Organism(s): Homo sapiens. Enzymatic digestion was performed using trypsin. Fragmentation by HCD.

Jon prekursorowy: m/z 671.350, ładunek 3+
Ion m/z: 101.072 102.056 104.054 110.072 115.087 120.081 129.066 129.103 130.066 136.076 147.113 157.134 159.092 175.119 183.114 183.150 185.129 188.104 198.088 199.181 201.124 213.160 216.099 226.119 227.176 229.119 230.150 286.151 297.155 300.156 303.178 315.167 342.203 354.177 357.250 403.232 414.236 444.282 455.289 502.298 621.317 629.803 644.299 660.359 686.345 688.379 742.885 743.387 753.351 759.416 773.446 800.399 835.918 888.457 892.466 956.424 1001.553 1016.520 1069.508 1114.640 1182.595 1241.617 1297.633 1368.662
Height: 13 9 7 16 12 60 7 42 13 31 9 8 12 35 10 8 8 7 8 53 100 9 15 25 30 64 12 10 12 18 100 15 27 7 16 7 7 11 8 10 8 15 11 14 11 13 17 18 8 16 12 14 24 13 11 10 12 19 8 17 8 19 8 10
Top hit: DLLADLIGC(+57.02)QRLPEDQR (confidence 0.90)
Modifications: carbamidomethylation on C9
Molecular formula: C84H142N26O29S
Calculated monoisotopic mass: 2011.0157 Da
Species: Homo sapiens
Order not fixed by the main ion series: D1-L2, G8-L12, P13-D15
Annotation:
- 175.119: y(1) +R
- 303.178: y(2) +Q
- 644.299: y(5) +PED
- 629.803: y(10)²⁺
- 686.345: y(11)²⁺ +I
- 742.885: y(12)²⁺ +L
- 800.399: y(13)²⁺ +D
- 835.918: y(14)²⁺ +A
- 892.466: y(15)²⁺ +L
- 229.119: b(2) +DL
- 342.203: b(3) +L
- 286.151: y(2)-NH3
- 201.124: a(2)
- 300.156: int. LAD
- 101.072: imm. Q
- 102.056: imm. E
- 743.387: y(12)²⁺+i